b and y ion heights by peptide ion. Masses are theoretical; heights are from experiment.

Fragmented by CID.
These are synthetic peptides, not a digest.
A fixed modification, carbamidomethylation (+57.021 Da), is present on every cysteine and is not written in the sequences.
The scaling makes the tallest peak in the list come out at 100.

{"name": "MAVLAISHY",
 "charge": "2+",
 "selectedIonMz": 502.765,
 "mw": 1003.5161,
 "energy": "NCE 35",
 "peak_list": [[182.081,14,"y1"],[203.085,40,"b2"],[302.153,61,"b3"],[319.140,18,"y2"],[401.727,14,"y7++"],[406.172,38,"y3"],[412.228,31,"b8++"],[415.237,38,"b4"],[486.274,50,"b5"],[519.256,64,"y4"],[590.293,100,"y5"],[599.359,26,"b6"],[686.391,8,"b7"],[703.377,95,"y6"],[802.446,71,"y7"],[823.449,46,"b8"],[873.483,15,"y8"]]}

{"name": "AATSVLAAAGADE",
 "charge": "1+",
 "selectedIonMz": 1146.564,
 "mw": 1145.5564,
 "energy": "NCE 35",
 "peak_list": [[462.183,2,"y5"],[533.220,6,"y6"],[543.314,8,"b6"],[604.257,17,"y7"],[614.351,22,"b7"],[685.388,48,"b8"],[717.341,18,"y8"],[756.425,65,"b9"],[813.446,67,"b10"],[816.410,4,"y9"],[884.484,100,"b11"],[903.442,5,"y10"],[999.511,83,"b12"],[1004.490,5,"y11"]]}

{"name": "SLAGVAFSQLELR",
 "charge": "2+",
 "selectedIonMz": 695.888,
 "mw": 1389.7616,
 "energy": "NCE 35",
 "peak_list": [[272.160,3,"b3"],[288.203,15,"y2"],[329.182,4,"b4"],[417.246,19,"y3"],[428.250,19,"b5"],[446.748,2,"y7++"],[482.267,5,"y8++"],[499.287,12,"b6"],[530.330,16,"y4"],[531.801,4,"y9++"],[560.311,4,"y10++"],[595.830,27,"y11++"],[646.356,15,"b7"],[658.388,15,"y5"],[733.388,4,"b8"],[745.420,49,"y6"],[861.446,7,"b9"],[892.489,62,"y7"],[963.526,100,"y8"],[974.531,12,"b10"],[1062.594,5,"y9"],[1103.573,11,"b11"],[1119.616,11,"y10"],[1190.653,5,"y11"],[1216.657,8,"b12"]]}

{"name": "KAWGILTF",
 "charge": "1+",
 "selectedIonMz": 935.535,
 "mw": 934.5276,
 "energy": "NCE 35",
 "peak_list": [[380.218,1,"y3"],[386.219,7,"b3"],[443.240,5,"b4"],[550.324,1,"y5"],[556.324,58,"b5"],[669.408,97,"b6"],[736.403,25,"y6"],[770.456,100,"b7"],[807.440,9,"y7"]]}

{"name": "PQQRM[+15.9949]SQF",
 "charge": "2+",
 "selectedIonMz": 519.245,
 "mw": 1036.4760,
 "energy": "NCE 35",
 "peak_list": [[166.086,4,"y1"],[226.119,12,"b2"],[294.145,5,"y2"],[329.160,2,"b5++"],[354.177,4,"b3"],[372.677,10,"b6++"],[381.177,7,"y3"],[436.706,36,"b7++"],[470.719,8,"y7++"],[510.278,100,"b4"],[657.314,2,"b5"],[684.313,5,"y5"],[744.346,2,"b6"],[812.372,14,"y6"],[872.404,2,"b7"],[940.431,2,"y7"]]}

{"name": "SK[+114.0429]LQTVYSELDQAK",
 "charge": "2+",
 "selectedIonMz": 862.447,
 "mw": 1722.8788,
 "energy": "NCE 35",
 "peak_list": [[330.177,11,"b2"],[346.208,4,"y3"],[443.261,22,"b3"],[461.235,9,"y4"],[467.753,1,"b7++"],[571.320,10,"b4"],[574.320,10,"y5"],[575.791,1,"b9++"],[641.320,1,"y11++"],[672.367,7,"b5"],[703.362,9,"y6"],[753.875,18,"b12++"],[771.436,44,"b6"],[789.394,2,"b13++"],[790.394,36,"y7"],[818.931,4,"y13++"],[934.499,17,"b7"],[953.457,100,"y8"],[1021.531,4,"b8"],[1052.526,31,"y9"],[1150.574,5,"b9"],[1153.573,50,"y10"],[1263.658,13,"b10"],[1281.632,35,"y11"],[1378.685,10,"b11"],[1394.716,44,"y12"],[1506.743,5,"b12"],[1577.781,4,"b13"]]}

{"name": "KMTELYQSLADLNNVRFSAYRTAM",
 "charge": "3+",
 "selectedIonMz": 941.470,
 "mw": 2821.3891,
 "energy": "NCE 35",
 "peak_list": [[361.190,2,"b3"],[473.726,2,"y8++"],[478.244,1,"y4"],[490.233,2,"b4"],[601.311,3,"y10++"],[603.317,4,"b5"],[640.813,1,"b11++"],[641.308,1,"y5"],[658.332,3,"y11++"],[697.355,1,"b12++"],[712.345,2,"y6"],[715.354,6,"y12++"],[766.380,7,"b6"],[771.896,85,"y13++"],[799.377,4,"y7"],[811.398,3,"b14++"],[829.409,17,"y14++"],[860.932,2,"b15++"],[864.928,28,"y15++"],[894.439,7,"b7"],[921.470,25,"y16++"],[946.445,3,"y8"],[964.986,47,"y17++"],[981.471,3,"b8"],[1012.517,2,"b17++"],[1029.015,43,"y18++"],[1056.033,1,"b18++"],[1091.552,1,"b19++"],[1094.555,6,"b9"],[1102.546,5,"y9"],[1110.547,100,"y19++"],[1165.592,5,"b10"],[1167.089,46,"y20++"],[1173.083,3,"b20++"],[1231.610,25,"y21++"],[1280.619,12,"b11"],[1282.134,89,"y22++"],[1347.654,51,"y23++"],[1542.785,3,"y13"]]}

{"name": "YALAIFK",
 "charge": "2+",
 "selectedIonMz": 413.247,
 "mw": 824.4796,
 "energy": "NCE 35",
 "peak_list": [[147.113,2,"y1"],[235.108,50,"b2"],[294.181,7,"y2"],[296.197,3,"y5++"],[348.192,10,"b3"],[407.265,7,"y3"],[419.229,2,"b4"],[478.302,27,"y4"],[532.313,3,"b5"],[591.386,100,"y5"],[662.424,13,"y6"],[679.381,1,"b6"]]}

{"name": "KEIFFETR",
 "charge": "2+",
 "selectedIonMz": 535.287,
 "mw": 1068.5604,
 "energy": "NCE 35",
 "peak_list": [[175.119,3,"y1"],[258.145,12,"b2"],[276.167,77,"y2"],[276.642,7,"y4++"],[350.177,1,"y5++"],[371.229,19,"b3"],[405.209,16,"y3"],[448.232,3,"b7++"],[518.297,16,"b4"],[552.278,33,"y4"],[665.366,3,"b5"],[699.346,71,"y5"],[794.408,51,"b6"],[812.430,96,"y6"],[895.456,2,"b7"],[941.473,100,"y7"]]}

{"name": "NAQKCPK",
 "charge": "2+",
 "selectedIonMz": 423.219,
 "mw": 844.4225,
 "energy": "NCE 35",
 "peak_list": [[147.113,44,"y1"],[186.087,15,"b2"],[244.166,33,"y2"],[266.649,7,"y4++"],[301.639,11,"b5++"],[314.146,37,"b3"],[330.679,44,"y5++"],[350.166,15,"b6++"],[366.197,100,"y6++"],[404.196,44,"y3"],[442.241,15,"b4"],[532.291,37,"y4"],[602.271,48,"b5"],[660.350,37,"y5"],[699.324,33,"b6"],[731.387,22,"y6"]]}

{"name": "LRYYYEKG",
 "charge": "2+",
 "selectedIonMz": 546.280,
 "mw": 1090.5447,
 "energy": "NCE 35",
 "peak_list": [[204.134,10,"y2"],[270.192,3,"b2"],[333.177,2,"y3"],[433.256,2,"b3"],[489.738,2,"y7++"],[496.240,4,"y4"],[508.764,3,"b7++"],[596.319,14,"b4"],[659.304,1,"y5"],[759.382,33,"b5"],[822.367,4,"y6"],[888.425,100,"b6"]]}